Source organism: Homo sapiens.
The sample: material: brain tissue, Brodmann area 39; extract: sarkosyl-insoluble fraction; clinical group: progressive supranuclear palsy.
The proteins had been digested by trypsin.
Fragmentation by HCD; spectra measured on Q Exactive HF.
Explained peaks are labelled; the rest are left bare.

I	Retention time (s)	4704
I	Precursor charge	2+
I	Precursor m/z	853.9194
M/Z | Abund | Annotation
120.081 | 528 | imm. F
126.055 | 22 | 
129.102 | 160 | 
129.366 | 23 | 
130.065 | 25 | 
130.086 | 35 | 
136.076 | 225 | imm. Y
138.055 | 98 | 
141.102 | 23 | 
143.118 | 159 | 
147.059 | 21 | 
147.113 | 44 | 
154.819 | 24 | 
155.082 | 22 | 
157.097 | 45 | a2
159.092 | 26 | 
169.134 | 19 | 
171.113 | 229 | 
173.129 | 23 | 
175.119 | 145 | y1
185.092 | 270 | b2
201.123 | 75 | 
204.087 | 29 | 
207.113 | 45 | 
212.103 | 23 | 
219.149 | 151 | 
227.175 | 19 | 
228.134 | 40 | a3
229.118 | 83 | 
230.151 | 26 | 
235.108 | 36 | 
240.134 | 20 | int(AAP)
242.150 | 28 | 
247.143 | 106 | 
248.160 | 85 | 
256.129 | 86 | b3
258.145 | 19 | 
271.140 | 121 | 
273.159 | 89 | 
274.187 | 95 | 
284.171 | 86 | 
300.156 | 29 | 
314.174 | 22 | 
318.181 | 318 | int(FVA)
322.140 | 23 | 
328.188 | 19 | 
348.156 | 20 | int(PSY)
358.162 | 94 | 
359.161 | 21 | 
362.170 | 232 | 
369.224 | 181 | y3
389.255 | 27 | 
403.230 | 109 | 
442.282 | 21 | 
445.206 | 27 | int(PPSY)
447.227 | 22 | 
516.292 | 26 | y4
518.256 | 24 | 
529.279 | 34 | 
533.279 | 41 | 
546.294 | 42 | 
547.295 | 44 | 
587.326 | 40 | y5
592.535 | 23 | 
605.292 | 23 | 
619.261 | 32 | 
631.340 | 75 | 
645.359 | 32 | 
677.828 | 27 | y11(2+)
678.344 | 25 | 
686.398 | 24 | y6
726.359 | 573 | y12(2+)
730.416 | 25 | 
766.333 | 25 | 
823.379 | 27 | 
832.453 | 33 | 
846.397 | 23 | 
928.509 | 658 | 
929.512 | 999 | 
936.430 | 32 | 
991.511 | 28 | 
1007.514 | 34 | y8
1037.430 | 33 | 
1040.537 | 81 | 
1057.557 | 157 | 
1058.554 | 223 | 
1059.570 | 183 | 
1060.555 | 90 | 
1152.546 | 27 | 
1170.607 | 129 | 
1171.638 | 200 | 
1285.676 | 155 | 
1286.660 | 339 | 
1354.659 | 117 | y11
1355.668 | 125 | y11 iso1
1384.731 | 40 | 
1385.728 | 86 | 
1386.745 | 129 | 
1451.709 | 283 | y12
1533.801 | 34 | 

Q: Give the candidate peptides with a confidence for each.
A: [+42.0106]-AAAPPSYC[+71.0371]FVAFPPR
Estimated confidence: secure, 99%
Also possible: none

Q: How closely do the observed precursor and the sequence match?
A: With a calculated m/z of 853.9216, the error comes to -2.6 ppm.

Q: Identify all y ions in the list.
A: y1, y3, y4, y5, y6, y8, y11 and y12.